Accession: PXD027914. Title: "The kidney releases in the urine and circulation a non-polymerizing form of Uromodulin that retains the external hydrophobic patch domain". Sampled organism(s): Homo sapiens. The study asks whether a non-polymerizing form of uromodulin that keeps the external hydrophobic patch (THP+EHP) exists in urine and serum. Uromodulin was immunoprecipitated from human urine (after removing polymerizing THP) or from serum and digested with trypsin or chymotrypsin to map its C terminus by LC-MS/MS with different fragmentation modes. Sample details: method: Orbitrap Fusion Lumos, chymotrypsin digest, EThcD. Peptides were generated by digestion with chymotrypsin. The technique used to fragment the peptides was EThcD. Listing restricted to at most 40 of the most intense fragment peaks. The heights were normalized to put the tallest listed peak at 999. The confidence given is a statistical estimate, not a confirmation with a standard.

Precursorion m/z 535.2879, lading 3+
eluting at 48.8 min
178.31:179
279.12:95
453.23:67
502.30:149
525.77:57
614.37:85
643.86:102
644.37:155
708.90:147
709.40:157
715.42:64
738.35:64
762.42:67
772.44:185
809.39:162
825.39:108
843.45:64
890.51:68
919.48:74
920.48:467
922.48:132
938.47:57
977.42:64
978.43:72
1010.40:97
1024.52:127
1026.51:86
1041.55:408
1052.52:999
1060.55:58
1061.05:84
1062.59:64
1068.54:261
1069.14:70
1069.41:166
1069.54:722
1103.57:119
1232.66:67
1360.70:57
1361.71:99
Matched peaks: {"z(8)+": 843.45, "z(10)+": 1103.57, "z(12)+": 1360.70, "c(4)+": 502.30, "c(6)+": 762.42, "c(7)+": 890.51, "c(9)+": 1062.59, "c(13)++": 708.90, "z(11)+H+": 1232.66, "z(12)+H+": 1361.71, "c(13)++ iso1": 709.40}
Top hit: VQEKYPKATLSPGW
Chance of being right: 90%
Calculated monoisotopic mass: 1602.8406 Da
Error: +0.8 ppm
Matched intensity: 17%
Bond coverage: 6 of 13
Source protein: Protein FAM151A (FAM151A, Q8WW52)
Species: Homo sapiens
Neutral mass: 1602.842 Da
Stretches of unproven order: V1-Q2, E3-K4, Y5-P6, A8-T9, L10-G13